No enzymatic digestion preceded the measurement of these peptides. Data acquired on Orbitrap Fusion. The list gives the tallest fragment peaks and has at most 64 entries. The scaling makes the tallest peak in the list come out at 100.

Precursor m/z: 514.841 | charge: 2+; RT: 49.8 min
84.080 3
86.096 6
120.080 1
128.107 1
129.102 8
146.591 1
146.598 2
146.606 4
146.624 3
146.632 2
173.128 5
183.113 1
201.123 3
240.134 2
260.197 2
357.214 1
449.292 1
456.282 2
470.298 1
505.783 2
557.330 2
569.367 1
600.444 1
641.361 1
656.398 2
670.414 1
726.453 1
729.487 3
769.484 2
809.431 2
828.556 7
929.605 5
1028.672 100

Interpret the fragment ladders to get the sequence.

Precursor neutral mass is 1027.667 Da (m/z 514.841, charge state 2+).

The y ladder begins at 19.018 (water plus a proton) and is read from the C-terminus:
y2 260.197: +241.179 = a gap that may be K + L/I (this step gives no order)
y 600.444: +340.247 = a gap of unknown composition
y 729.487: +129.043 = E
y 828.556: +99.069 = V
y 929.605: +101.049 = T
Mass difference, last y ion to MH+: 99.07 = V

b ladder, read from the N-terminal end, beginning with a proton (1.007):
b2 201.123: +200.116 = a gap that may be L/I + S, or T + V (this step gives no order)
b 557.330: +356.207 = a gap of unknown composition
b 656.398: +99.068 = V
b 769.484: +113.086 = L/I
From the last b ion up to MH+ less water: 241.18 = a gap that may be K + L/I (this step gives no order)

Between the cleavages of b 557.330 and y 600.444, by the precursor mass: 128.09 = K

These steps get as far as VTVEKVL(241.179 Da), leaving the gaps open. L stands for leucine or isoleucine, which have the same mass.

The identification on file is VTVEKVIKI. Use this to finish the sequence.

241.179 Da is KI, whose residues add up to 241.179.
Total: 1027.664 Da calculated, 1027.667 Da from the precursor.

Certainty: confident
Fragment annotation: 84.080: immonium K-17; 86.096: immonium L/I; 173.128: a(2); 183.113: b(2)-18; 201.123: b(2); 260.197: y(2); 357.214: internal VEK; 449.292: b(8)^2; 456.282: internal VEKV; 470.298: internal EKVI; 557.330: b(5); 600.444: y(5); 656.398: b(6); 729.487: y(6); 769.484: b(7); 828.556: y(7); 929.605: y(8); 1028.672: p